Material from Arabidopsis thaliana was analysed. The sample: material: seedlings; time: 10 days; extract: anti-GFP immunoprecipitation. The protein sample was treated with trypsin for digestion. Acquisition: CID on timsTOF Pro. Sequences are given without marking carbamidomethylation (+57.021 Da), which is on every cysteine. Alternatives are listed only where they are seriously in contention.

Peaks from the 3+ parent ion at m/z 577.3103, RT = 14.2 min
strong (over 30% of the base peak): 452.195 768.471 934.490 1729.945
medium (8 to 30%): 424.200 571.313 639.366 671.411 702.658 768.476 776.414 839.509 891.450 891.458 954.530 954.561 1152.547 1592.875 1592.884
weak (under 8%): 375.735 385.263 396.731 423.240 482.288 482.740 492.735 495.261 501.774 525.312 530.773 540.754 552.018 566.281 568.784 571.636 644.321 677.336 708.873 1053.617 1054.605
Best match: HDAQPKVDAPVEKPAK 0.99
Mods: none
Monoisotopic mass: 1728.9159 Da
Mass error: -3.9 ppm
Matched intensity: 63%
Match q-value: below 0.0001
Observed mass: 1728.909 Da
Stretches of unproven order: D2-Q4, P5-K6, V11-E12, K13-K16
Peak labels: [(375.735, "y7-H2O++"), (424.200, "a4"), (452.195, "b4"), (571.313, "precursor-H2O+++"), (571.636, "precursor-NH3+++"), (644.321, "b12++"), (671.411, "y6"), (677.336, "b6"), (768.471, "y7"), (776.414, "b7"), (839.509, "y8"), (891.450, "b8"), (954.530, "y9"), (1053.617, "y10"), (1592.875, "y15"), (1729.945, "precursor")]